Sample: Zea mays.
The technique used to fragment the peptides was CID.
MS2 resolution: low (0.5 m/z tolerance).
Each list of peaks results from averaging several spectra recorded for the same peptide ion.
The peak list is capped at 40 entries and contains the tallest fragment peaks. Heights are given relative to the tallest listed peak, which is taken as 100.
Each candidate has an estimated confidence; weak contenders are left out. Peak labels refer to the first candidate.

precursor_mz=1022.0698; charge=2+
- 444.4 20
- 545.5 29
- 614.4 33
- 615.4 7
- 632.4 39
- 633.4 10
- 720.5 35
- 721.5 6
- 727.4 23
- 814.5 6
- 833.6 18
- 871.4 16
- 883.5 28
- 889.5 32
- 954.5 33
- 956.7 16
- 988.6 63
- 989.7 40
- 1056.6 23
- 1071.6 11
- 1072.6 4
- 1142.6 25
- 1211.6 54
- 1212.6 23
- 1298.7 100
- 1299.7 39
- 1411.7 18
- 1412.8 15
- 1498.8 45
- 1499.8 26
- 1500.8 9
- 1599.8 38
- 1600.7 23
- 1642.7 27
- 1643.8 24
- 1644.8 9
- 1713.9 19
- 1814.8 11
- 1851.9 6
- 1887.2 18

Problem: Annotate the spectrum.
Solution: {"720.5": "y6", "883.5": "y7", "954.5": "y8", "1211.6": "y11", "1298.7": "y12", "1411.7": "y13", "1498.8": "y14", "1599.8": "y15", "444.4": "b2", "545.5": "b3", "632.4": "b4", "889.5": "b7", "988.6": "b8", "1642.7": "b14", "614.4": "b4-18", "727.4": "b5-18", "814.5": "b6-18", "871.4": "b7-18", "1071.6": "b9-18", "1142.6": "b10-18", "1851.9": "b16-17", "633.4": "b4 isotope", "721.5": "y6 isotope", "989.7": "b8 isotope", "1212.6": "y11 isotope", "1299.7": "y12 isotope", "1412.8": "y13 isotope", "1499.8": "y14 isotope", "1600.7": "y15 isotope", "1643.8": "b14 isotope"}

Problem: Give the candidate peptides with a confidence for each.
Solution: (tmt)-TLTSLSGVTAYGFDLIR [99%]